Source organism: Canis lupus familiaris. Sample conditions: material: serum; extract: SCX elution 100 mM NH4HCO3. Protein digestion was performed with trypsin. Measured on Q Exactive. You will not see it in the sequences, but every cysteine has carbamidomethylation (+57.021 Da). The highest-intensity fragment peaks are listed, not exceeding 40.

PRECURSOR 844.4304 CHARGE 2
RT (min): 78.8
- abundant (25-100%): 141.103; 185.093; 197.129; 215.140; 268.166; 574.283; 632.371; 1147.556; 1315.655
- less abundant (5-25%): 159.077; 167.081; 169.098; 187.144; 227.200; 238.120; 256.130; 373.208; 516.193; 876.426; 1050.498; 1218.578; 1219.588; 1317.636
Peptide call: LTASPAPSSEDLSVASR - 0.90
Modified residues: none | Formula: C70H118N20O28 | Share of listed intensity explained: 97% | Cleavages seen: 7 of 16 | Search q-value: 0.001 | Precursor neutral mass: 1686.846 Da
Assigned peaks: {"141.10": "int. PA-CO", "159.08": "int. AS", "167.08": "int. SP-H2O", "169.10": "int. PA", "185.09": "int. SP", "187.14": "a2", "197.13": "b2-H2O", "215.14": "b2", "238.12": "int. ASP-H2O", "256.13": "int. ASP", "268.17": "b3-H2O", "373.21": "b4", "516.19": "int. PSSED", "574.28": "y11^2+", "632.37": "y6", "876.43": "y8", "1050.50": "y10", "1147.56": "y11", "1218.58": "y12", "1219.59": "y12 isotope", "1315.66": "y13"}